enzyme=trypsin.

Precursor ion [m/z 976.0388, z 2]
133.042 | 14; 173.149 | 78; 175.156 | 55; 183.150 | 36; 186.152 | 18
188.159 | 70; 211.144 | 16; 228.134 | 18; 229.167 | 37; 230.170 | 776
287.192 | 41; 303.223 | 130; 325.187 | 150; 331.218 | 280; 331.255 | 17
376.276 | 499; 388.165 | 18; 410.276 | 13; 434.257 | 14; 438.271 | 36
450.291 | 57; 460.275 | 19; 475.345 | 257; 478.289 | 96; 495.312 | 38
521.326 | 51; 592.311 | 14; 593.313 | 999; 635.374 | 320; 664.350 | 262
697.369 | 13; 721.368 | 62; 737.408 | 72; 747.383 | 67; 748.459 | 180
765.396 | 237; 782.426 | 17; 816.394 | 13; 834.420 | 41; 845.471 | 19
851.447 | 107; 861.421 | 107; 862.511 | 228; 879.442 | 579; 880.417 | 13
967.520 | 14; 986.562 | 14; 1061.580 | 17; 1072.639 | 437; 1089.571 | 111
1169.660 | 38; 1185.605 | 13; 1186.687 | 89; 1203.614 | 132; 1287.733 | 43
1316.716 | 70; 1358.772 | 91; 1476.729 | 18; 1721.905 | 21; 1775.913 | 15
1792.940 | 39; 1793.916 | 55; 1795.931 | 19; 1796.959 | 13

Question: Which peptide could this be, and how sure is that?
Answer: (+229.16)-TFDATNPLNLC(+57.02)VK(+229.16) - 0.99

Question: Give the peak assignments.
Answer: 376.276 [y(1)] | 475.345 [y(2)] | 635.374 [y(3)] | 748.459 [y(4)] | 862.511 [y(5)] | 1072.639 [y(7)] | 1186.687 [y(8)] | 1287.733 [y(9)] | 1358.772 [y(10)] | 737.408 [y(11)(2+)] | 331.218 [b(1)] | 478.289 [b(2)] | 593.313 [b(3)] | 664.350 [b(4)] | 765.396 [b(5)] | 879.442 [b(6)] | 1089.571 [b(8)] | 1203.614 [b(9)] | 1316.716 [b(10)] | 1476.729 [b(11)] | 845.471 [y(5)-17] | 1169.660 [y(8)-17] | 460.275 [b(2)-18] | 747.383 [b(5)-18] | 861.421 [b(6)-18] | 1185.605 [b(9)-18] | 303.223 [a(1)] | 450.291 [a(2)] | 851.447 [a(6)] | 1061.580 [a(8)] | 967.520 [p-17(2+)] | 183.150 [int PL-28] | 211.144 [int PL] | 228.134 [int LN] | 325.187 [int NPL] | 388.165 [int NLC(+57.02)] | 438.271 [int PLNL] | 697.369 [int PLNLC(+57.02)V] | 133.042 [immonium C(cam)] | 230.170 [intact tag]

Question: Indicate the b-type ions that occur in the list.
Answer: b1, b2, b3, b4, b5, b6, b8, b9, b10 and b11.

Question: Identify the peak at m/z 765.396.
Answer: m/z 765.396: b(5), the first 5 residues (TFDAT), charge 1+.

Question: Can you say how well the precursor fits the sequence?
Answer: m/z calculated: 976.0398. Resulting error: -1.0 ppm.

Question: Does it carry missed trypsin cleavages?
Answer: Count: 0.